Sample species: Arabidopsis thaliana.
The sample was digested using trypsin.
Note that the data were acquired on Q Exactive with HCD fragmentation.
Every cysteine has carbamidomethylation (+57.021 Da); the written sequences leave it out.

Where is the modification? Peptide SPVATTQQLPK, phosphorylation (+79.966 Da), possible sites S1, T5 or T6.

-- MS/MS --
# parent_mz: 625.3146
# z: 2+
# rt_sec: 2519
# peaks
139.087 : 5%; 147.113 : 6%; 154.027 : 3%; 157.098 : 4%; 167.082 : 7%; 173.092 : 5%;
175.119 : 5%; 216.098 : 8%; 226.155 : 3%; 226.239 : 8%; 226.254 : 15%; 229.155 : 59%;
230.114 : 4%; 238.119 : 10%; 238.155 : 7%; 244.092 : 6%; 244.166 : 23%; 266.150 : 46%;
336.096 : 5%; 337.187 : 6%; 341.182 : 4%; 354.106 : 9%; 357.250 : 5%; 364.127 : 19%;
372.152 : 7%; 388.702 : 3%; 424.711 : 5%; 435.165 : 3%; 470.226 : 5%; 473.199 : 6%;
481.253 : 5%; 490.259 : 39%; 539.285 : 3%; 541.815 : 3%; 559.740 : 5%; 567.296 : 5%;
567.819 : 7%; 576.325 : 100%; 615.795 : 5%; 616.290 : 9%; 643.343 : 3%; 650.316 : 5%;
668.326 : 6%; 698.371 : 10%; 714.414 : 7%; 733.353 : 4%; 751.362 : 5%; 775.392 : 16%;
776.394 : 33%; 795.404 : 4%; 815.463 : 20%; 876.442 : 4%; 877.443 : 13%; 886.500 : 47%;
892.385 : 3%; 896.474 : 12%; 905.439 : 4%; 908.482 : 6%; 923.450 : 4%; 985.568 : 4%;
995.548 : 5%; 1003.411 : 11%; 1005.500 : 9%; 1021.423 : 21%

The evidence from b3 at 364.127, y7 at 815.463 and y8 at 886.500 fits S1 and not T5. Judged by b3 at 364.127, y7 at 815.463 and y8 at 886.500, the fit is to S1 and not to T6. Site assignment: S1 (S[+79.9663]PVATTQQLPK).

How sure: secure, 99%
Fragment assignments:
147.11 y1
167.08 b2-H3PO4
173.09 internal AT
226.16 y2-H2O
230.11 internal TQ
244.17 y2
266.15 b3-H3PO4
337.19 b4-H3PO4
357.25 y3
364.13 b3
435.17 b4
539.29 b6-H3PO4
541.82 y10++
576.33 parent-H3PO4++
714.41 y6
795.40 b8-H3PO4
815.46 y7
886.50 y8
908.48 b9-H3PO4
985.57 y9